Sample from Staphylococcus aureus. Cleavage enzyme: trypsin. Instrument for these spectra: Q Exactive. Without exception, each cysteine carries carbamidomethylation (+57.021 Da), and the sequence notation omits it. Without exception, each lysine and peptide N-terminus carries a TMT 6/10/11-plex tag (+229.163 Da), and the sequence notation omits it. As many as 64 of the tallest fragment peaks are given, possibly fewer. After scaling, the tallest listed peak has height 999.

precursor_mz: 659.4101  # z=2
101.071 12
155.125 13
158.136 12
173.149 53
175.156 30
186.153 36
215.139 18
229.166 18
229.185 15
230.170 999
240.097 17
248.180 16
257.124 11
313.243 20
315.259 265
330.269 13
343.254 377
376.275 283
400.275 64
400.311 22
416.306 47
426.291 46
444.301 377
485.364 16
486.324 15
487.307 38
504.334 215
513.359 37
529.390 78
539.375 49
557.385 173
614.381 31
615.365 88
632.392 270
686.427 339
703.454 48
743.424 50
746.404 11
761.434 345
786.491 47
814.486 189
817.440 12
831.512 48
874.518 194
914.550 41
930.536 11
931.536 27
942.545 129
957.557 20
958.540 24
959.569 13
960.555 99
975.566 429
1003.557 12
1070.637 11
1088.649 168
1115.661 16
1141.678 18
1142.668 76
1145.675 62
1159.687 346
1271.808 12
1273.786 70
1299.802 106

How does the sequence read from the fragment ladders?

Precursor (2+) at m/z 659.4101: neutral mass 1316.806 Da.

The y-ion series, read from the C-terminus, with a start of 19.018 (water plus a proton):
y1 376.275: +357.257 = K(+229.16)
y2 504.334: +128.059 = Q
y3 632.392: +128.058 = Q
y4 761.434: +129.042 = E
y5 874.518: +113.084 = L/I
y6 975.566: +101.048 = T
Last y ion to whole peptide (MH+): 342.25 = L/I with the terminal +229.16

The b-ion series, read from the N-terminus, with a start of 1.007 (one proton):
b1 343.254: +342.247 = L/I with the terminal +229.16
b2 444.301: +101.047 = T
b3 557.385: +113.084 = L/I
b4 686.427: +129.042 = E
b5 814.486: +128.059 = Q
b6 942.545: +128.059 = Q
Subtracting water and the last b ion from MH+: 357.26 = K(+229.16)

The peptide matched here is LTIEQQK; its mass is calculated as 1316.807 Da. Note that the steps do not separate L from I.

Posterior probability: 99%
Fragment annotation:
m/z 230.17: whole tag
m/z 975.57: y6
m/z 343.25: b1
m/z 444.30: b2
m/z 761.43: y4
m/z 686.43: b4
m/z 376.28: y1
m/z 632.39: y3
m/z 315.26: a1
m/z 504.33: y2
m/z 874.52: y5
m/z 814.49: b5
m/z 557.39: b3
m/z 942.55: b6
m/z 615.37: y3-NH3
m/z 529.39: a3
m/z 743.42: y4-H2O
m/z 539.38: b3-H2O
m/z 786.49: a5
m/z 416.31: a2
m/z 426.29: b2-H2O
m/z 914.55: a6
m/z 487.31: y2-NH3
m/z 614.38: y3-H2O
m/z 958.54: y6-NH3
m/z 957.56: y6-H2O
m/z 215.14: int. TI
m/z 486.32: y2-H2O
m/z 101.07: immonium Q
m/z 257.12: int. QQ